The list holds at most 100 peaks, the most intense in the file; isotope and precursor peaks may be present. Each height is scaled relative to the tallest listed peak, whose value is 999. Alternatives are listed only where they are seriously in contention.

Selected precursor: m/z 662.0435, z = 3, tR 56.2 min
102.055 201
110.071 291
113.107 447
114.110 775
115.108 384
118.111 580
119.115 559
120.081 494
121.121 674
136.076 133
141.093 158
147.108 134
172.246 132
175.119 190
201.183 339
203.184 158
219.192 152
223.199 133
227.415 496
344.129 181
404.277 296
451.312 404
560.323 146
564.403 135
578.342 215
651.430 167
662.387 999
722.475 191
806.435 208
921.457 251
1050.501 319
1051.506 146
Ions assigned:
m/z 451.312: y1 +K[iTRAQ8plex]
m/z 564.403: y2 +L
m/z 651.430: y3 +S
m/z 722.475: y4 +A
m/z 404.277: b1 +[iTRAQ8plex]-V
m/z 578.342: b3 +SS
m/z 806.435: b5 +PM
m/z 921.457: b6 +D
m/z 1050.501: b7 +E
m/z 560.323: b3-18
m/z 102.055: Imm-E
m/z 113.107: reporter
m/z 114.110: reporter
m/z 115.108: reporter
m/z 118.111: reporter
m/z 119.115: reporter
m/z 121.121: reporter
m/z 1051.506: b7 13C
Peptide candidates:
1. [iTRAQ8plex]-VSSPMDEVLASLK[iTRAQ8plex] - 99%
Modified residues: an iTRAQ 8-plex tag on the N-terminus and an iTRAQ 8-plex tag on K13; Mass error: -4.3 ppm; Share of listed intensity explained: 60%; Organism: Capra hircus; Precursor neutral mass: 1983.109 Da

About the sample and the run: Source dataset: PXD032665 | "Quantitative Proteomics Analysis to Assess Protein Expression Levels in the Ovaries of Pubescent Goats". The sample under study is from Capra hircus. Sample conditions: strain: Anhui white goat; material: ovary; itraq mix: prepubertal and pubertal ovaries. Digest: trypsin. Instrument for these spectra: Q Exactive HF.